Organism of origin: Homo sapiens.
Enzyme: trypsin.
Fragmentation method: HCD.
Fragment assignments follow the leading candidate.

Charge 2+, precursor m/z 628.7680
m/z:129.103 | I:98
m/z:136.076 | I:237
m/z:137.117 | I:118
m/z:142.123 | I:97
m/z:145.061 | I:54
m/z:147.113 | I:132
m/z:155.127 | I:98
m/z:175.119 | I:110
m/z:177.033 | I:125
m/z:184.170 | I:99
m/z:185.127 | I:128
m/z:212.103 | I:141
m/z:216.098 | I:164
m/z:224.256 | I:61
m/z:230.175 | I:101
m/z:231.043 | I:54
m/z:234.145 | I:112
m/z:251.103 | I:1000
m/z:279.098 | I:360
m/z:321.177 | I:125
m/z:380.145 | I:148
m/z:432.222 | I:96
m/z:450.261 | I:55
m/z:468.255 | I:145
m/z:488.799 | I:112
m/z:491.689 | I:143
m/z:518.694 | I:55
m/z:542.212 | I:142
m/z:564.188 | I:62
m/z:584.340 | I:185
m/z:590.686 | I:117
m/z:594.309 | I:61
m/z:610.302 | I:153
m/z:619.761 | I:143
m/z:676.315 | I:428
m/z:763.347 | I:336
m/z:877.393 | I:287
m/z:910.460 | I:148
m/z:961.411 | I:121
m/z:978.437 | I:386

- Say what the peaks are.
  147.113,y1 +K
234.145,y2 +S
321.177,y3 +S
676.315,y6 +PEE
763.347,y7 +S
877.393,y8 +N
978.437,y9 +T
279.098,b2 +N(deam)Y
380.145,b3 +T
129.103,y1-H2O
961.411,y9-NH3
564.188,b5-NH3
251.103,a2
619.761,precursor-H2O^2+
216.098,int(TN)
136.076,imm(Y)

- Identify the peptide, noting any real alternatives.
  N(deam)YTNSPEESSK
Estimated probability: 0.99
Alternatives: none in contention

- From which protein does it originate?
  Protein IMPACT (IMPACT, Q9P2X3), residues 293 to 303.

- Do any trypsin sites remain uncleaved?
  No missed cleavages.